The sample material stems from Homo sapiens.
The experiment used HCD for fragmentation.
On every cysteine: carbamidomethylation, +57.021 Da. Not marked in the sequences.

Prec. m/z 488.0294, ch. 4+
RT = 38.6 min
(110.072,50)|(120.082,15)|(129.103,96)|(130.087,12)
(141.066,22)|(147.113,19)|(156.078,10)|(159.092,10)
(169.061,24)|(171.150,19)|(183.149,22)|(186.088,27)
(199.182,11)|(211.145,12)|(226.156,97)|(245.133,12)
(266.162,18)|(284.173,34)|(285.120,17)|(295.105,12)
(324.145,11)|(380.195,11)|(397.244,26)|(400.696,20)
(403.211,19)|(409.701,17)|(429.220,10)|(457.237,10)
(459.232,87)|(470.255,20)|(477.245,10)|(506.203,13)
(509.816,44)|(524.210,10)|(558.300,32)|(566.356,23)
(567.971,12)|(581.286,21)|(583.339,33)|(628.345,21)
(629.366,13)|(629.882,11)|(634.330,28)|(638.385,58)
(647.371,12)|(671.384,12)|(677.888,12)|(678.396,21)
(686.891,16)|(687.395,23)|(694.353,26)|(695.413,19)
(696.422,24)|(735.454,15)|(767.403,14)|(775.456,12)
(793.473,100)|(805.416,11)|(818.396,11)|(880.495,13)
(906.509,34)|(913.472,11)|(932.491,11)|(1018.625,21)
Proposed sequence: HTIHANGSLPKPILWHK
Estimated probability: 99%
Modifications: none; Elemental formula: C91H141N27O21; Calculated monoisotopic mass: 1948.0795 Da; Cleavages seen: 12 of 16; From protein: Ethanolamine kinase 2 (ETNK2, Q9NVF9); Species: Homo sapiens; Neutral mass: 1948.088 Da; Order not shown by the fragments: T2-H4, G7-S8, P10-K11
Annotated peaks: 147.113 [y1], 284.173 [y2], 470.255 [y3], 583.339 [y4], 696.422 [y5], 793.473 [y6], 397.244 [y6(2+)], 1018.625 [y8], 509.816 [y8(2+)], 566.356 [y9(2+)], 638.385 [y11(2+)], 695.413 [y12(2+)], 906.509 [y16(2+)], 245.133 [b4(2+)], 818.396 [b8], 409.701 [b8(2+)], 129.103 [y1-H2O], 130.087 [y1-NH3], 266.162 [y2-H2O], 686.891 [y12-NH3(2+)], 400.696 [b8-H2O(2+)], 913.472 [b9-H2O], 457.237 [b9-H2O(2+)], 183.149 [internal-LP-CO], 186.088 [internal-AN], 211.145 [internal-LP], 226.156 [internal-PK], 324.145 [internal-WH], 647.371 [internal-PILWH], 735.454 [internal-PKPILW], 110.072 [immonium H], 159.092 [immonium W], 687.395 [y12-NH3(2+)+i]